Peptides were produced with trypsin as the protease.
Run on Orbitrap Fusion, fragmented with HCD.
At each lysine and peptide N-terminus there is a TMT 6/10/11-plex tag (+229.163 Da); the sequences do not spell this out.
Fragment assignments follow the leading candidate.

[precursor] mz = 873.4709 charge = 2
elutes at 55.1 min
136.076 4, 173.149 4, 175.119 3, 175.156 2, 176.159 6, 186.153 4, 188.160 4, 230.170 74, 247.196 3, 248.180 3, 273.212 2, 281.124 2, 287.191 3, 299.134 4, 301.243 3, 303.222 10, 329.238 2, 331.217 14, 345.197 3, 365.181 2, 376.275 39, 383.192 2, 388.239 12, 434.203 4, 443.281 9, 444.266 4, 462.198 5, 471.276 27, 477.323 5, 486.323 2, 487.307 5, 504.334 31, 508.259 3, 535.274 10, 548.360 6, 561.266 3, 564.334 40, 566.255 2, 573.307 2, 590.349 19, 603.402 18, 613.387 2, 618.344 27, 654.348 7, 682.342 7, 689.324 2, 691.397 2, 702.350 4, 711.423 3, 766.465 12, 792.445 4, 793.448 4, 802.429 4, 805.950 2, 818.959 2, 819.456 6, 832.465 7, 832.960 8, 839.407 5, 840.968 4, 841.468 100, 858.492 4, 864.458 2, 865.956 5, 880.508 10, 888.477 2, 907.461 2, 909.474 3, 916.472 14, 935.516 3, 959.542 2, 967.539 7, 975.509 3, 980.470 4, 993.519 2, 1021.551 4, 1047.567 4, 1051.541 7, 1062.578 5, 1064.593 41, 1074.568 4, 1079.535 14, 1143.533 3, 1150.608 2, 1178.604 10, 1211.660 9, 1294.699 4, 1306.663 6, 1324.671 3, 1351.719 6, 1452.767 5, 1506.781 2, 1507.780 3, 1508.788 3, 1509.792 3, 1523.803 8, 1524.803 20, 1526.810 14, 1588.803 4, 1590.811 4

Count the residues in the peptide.
It has 11 residues.

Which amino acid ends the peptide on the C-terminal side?
That is lysine (K).

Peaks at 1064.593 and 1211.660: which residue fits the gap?
Gap of 147.067 observed, consistent with residue mass 147.068 for phenylalanine (F).

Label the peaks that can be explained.
y1+ +K = 376.275, y2+ +Q = 504.334, y3+ +V = 603.402, y4+ +Y = 766.465, y5+ +N = 880.508, y6+ +S = 967.539, y7+ +P = 1064.593, y8+ +F = 1211.660, b1+ +T = 331.217, b2+ +G = 388.239, b3+ +M[Oxidation] = 535.274, b4+ +F = 682.342, b7+ +PSN = 980.470, b8+ +Y = 1143.533, y2-H2O+ = 486.323, y2-NH3+ = 487.307, y7-NH3+ = 1047.567, y9-CH4SO+ = 1294.699, y10-CH4SO+ = 1351.719, b3-CH4SO+ = 471.276, b4-CH4SO+ = 618.344, b6-CH4SO+ = 802.429, b7-CH4SO+ = 916.472, b8-CH4SO+ = 1079.535, b9-CH4SO+ = 1178.604, b10-CH4SO+ = 1306.663, a1+ = 303.222, a4+ = 654.348, p-CH4SO++ = 841.468, p-H2O++ = 864.458, internal-PSN-H2O = 281.124, internal-PSN = 299.134, internal-PSNY = 462.198, internal-PSNYV = 561.266, internal-PSNYVQ = 689.324, Y immonium = 136.076, whole tag = 230.170

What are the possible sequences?
#1 TGM[Oxidation]FPSNYVQK	very high

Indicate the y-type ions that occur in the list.
y1, y2, y3, y4, y5, y6, y7 and y8.

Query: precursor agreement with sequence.
Computed m/z 873.4685, giving +2.8 ppm error.

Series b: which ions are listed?
b1, b2, b3, b4, b7 and b8.

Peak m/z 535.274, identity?
It is b3+ at m/z 535.274: the first 3 residues (TGM), charge 1+.